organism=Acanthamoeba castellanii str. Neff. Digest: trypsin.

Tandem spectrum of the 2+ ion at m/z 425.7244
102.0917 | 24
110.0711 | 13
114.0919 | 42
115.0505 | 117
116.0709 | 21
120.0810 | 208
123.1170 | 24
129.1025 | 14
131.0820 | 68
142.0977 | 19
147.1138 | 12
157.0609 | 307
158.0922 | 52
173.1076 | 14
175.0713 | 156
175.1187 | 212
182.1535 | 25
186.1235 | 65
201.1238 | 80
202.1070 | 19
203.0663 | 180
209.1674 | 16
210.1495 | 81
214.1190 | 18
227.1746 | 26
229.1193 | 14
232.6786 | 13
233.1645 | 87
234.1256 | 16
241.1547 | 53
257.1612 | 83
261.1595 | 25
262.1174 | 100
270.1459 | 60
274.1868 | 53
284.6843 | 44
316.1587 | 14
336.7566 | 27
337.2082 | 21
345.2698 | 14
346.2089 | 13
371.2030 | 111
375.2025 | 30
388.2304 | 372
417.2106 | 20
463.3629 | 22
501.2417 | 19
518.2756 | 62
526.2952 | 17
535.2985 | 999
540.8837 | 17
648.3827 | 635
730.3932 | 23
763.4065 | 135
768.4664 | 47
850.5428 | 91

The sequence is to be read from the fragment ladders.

Neutral precursor mass: 849.434 Da, from m/z 425.7244 at charge 2+.

Stepping through the y ions from the C-terminus, beginning from water plus a proton (19.018):
y1 175.1187: +156.1009 = R
y2 274.1868: +99.0681 = V
y3 388.2304: +114.0436 = N
y4 535.2985: +147.0681 = F
y5 648.3827: +113.0842 = L/I
y6 763.4065: +115.0238 = D
From the last y ion to the intact peptide (MH+): 87.04 = S

Matched to SDLFNVR, 849.434 Da calc. The masses do not tell L from I, so that choice is not read from the ladders.

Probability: 0.99
Identified fragments: 175.12 = y1 | 274.19 = y2 | 388.23 = y3 | 535.30 = y4 | 648.38 = y5 | 763.41 = y6 | 203.07 = b2 | 158.09 = y1-17 | 257.16 = y2-17 | 371.20 = y3-17 | 518.28 = y4-17 | 175.07 = a2 | 417.21 = prec-17(2+) | 186.12 = internal NV-28 | 201.12 = internal DL-28 | 214.12 = internal NV | 229.12 = internal DL | 233.16 = internal LF-28 | 234.13 = internal FN-28 | 261.16 = internal LF | 262.12 = internal FN | 375.20 = internal LFN | 120.08 = imm. F